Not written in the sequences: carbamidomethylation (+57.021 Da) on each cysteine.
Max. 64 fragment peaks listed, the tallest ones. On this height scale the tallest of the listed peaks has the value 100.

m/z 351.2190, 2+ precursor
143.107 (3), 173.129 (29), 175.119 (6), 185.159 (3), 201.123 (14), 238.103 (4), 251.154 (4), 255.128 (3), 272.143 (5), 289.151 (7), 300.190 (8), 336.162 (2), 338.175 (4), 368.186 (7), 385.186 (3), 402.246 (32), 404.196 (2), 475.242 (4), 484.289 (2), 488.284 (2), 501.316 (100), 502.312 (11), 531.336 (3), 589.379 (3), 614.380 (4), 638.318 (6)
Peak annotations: 175.119: y1; 402.246: y4; 501.316: y5; 201.123: b2; 300.190: b3; 484.289: y5-NH3; 173.129: a2
Best match: VTVGGIR (prob. 0.65)
Observed mass: 700.423 Da

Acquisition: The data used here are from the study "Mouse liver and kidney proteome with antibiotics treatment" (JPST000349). Sample from Mus musculus. Sample details: material: kidney. The digestion used trypsin. Note that the instrument was TripleTOF 5600.